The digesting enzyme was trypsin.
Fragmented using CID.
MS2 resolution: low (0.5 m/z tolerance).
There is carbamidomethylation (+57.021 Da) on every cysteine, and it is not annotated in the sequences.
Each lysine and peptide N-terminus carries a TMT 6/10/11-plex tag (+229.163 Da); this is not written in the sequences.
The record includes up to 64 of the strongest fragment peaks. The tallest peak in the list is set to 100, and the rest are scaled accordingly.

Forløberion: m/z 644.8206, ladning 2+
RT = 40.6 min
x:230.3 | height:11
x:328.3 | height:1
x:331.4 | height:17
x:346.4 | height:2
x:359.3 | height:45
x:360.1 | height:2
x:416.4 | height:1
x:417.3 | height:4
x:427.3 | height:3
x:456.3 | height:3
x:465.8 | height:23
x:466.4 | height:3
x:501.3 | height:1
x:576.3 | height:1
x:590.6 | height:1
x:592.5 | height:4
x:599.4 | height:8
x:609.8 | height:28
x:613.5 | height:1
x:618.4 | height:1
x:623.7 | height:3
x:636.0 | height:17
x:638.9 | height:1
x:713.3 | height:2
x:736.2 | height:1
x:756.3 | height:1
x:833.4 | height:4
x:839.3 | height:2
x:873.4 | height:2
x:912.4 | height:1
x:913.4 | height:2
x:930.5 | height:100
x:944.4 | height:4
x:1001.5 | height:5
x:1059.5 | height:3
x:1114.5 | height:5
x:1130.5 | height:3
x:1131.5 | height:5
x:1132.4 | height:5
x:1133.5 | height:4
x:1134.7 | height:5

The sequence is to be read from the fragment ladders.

The precursor ion (m/z 644.8206, charge 2+) has a neutral mass of 1287.627 Da.

For the b series, read from the N-terminus and start from a proton (1.007):
b1 359.3: +358.3 = E with the terminal +229.16
b2 456.3: +97.0 = P
b4 713.3: +257.0 = a gap that fits A + W, or C(+57.02) + P, or E + Q, or R + T (order open)
b5 873.4: +160.1 = C(+57.02)
b6 944.4: +71.0 = A
b7 1001.5: +57.1 = G
b8 1114.5: +113.0 = L/I
Mass difference, last b ion to MH+ minus H2O: 156.1 = R

That gives EP[257.0]CAGLR; these steps do not settle the rest. Read L as L or I.

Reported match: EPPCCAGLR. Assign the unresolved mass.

The gap of 257.0 is PC(cam), calculated 257.083.
Its calculated mass is 1287.627 Da, and the precursor gives 1287.627.

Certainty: 0.99
Fragment assignments:
331.4	a1
359.3	b1
360.1	b1 13C
417.3	y7^2
456.3	b2
465.8	y8^2
636.0	p-H2O^2
713.3	b4
833.4	y7
873.4	b5
913.4	y8-NH3
930.5	y8
944.4	b6
1001.5	b7
1114.5	b8